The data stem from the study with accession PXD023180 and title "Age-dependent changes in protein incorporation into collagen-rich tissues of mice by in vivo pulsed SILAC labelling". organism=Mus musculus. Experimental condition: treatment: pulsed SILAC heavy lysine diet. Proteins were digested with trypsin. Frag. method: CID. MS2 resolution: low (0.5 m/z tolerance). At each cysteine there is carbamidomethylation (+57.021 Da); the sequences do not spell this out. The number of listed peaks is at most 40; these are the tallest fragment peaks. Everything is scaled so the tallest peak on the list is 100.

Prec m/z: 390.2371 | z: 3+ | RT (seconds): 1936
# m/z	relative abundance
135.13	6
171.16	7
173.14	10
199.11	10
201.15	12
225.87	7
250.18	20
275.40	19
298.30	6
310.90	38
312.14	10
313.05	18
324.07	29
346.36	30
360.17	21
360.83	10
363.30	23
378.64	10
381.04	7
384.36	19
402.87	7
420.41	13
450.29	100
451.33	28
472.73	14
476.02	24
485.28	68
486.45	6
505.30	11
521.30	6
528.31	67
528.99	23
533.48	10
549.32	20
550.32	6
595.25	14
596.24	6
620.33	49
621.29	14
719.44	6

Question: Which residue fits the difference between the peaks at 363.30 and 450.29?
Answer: gap=86.99; residue=serine (S); residue mass=87.03

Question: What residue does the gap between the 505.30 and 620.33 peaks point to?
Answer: The two peaks differ by 115.03; this matches aspartate (D), residue mass 115.03.

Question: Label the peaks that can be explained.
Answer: {"450.29": "y4", "620.33": "b6", "310.90": "b6^2", "451.33": "y4 13C", "363.30": "y3", "360.17": "b7^2", "549.32": "y5", "250.18": "y2", "275.40": "y5^2", "384.36": "precursor-H2O^3", "621.29": "b6 13C", "505.30": "b5", "225.87": "y4^2", "550.32": "y5 13C", "135.13": "y1-H2O", "719.44": "b7"}

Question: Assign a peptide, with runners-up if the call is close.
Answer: VK(+6.02)GDVDVSLPK(+6.02) (secure)

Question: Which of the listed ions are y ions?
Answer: y2, y3, y4 and y5.

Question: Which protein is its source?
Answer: AHNAK nucleoprotein (Ahnak, E9Q616), residues 1332 to 1342.